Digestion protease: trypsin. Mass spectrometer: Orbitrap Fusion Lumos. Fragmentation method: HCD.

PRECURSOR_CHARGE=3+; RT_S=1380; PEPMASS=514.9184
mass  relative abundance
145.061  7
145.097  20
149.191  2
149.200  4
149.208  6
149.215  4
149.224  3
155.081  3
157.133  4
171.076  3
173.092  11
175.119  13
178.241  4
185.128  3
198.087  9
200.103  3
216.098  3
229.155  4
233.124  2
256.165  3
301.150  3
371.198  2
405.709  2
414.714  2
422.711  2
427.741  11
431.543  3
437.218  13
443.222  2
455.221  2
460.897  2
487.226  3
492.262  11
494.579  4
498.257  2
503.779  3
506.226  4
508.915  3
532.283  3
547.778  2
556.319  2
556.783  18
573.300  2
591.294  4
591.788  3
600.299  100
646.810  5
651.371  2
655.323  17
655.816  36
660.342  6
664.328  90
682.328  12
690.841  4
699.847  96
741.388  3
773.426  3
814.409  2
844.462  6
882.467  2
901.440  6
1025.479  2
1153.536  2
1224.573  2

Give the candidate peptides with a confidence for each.
(carb)-TAQSEETRVWHR
ID confidence: 85%

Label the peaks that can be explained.
- y1, 175.119
- y3, 498.257
- y6^2, 427.741
- y7^2, 492.262
- y8^2, 556.783
- y9^2, 600.299
- y10^2, 664.328
- y10^3, 443.222
- y11^2, 699.847
- b1, 145.061
- b2, 216.098
- y8-H2O^2, 547.778
- y9-H2O^2, 591.294
- y9-NH3^2, 591.788
- y10-H2O^2, 655.323
- y10-NH3^2, 655.816
- y11-H2O^2, 690.841
- b2-H2O, 198.087
- precursor-H2O^3, 508.915
- int. AQ, 200.103